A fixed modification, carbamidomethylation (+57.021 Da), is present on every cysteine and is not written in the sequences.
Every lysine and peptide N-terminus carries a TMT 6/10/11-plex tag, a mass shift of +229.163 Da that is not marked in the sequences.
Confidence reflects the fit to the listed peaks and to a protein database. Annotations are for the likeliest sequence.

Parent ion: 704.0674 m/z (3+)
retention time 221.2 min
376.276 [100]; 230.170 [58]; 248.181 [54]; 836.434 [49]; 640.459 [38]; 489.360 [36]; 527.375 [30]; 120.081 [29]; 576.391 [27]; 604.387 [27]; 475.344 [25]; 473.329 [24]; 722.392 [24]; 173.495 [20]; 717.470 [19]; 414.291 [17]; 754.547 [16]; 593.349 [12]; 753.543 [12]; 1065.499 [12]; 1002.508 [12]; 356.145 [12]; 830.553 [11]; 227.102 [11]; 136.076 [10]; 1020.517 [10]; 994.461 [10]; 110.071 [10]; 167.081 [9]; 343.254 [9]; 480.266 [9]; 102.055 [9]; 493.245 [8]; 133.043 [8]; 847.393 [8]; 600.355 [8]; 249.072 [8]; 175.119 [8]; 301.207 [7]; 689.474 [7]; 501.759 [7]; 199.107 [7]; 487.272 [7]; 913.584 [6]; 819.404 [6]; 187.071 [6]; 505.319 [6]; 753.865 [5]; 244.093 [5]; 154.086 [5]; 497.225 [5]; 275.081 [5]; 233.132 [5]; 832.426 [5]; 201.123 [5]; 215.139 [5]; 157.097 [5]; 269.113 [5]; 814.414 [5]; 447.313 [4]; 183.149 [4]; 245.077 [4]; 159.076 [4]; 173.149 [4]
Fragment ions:
* 102.06 = E immonium
* 136.08 = Y immonium
* 230.17 = whole tag
* 376.28 = y1
* 480.27 = b2
* 489.36 = y2
* 593.35 = b3
* 604.39 = y3
* 717.47 = y4
* 722.39 = b4
* 819.40 = b5-NH3
* 830.55 = y5
* 836.43 = b5
* 1002.51 = b7-H2O
* 1020.52 = b7
Candidate: SYLENPSLM[Oxidation]LLDLK
Assignment confidence: very strong, 99%
PTMs: oxidation on M9
Elemental formula: C90[13C]8H162N18[15N]2O28S
Calculated monoisotopic mass: 2109.1797 Da
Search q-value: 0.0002
Precursor neutral mass: 2109.180 Da

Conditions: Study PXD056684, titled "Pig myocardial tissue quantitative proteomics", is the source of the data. The sample is from Sus scrofa domesticus. Recorded for this sample: strain: Large White; material: myocardial tissue. Cleaved with trypsin. The instrument in this experiment was Orbitrap Fusion; ions were fragmented by HCD.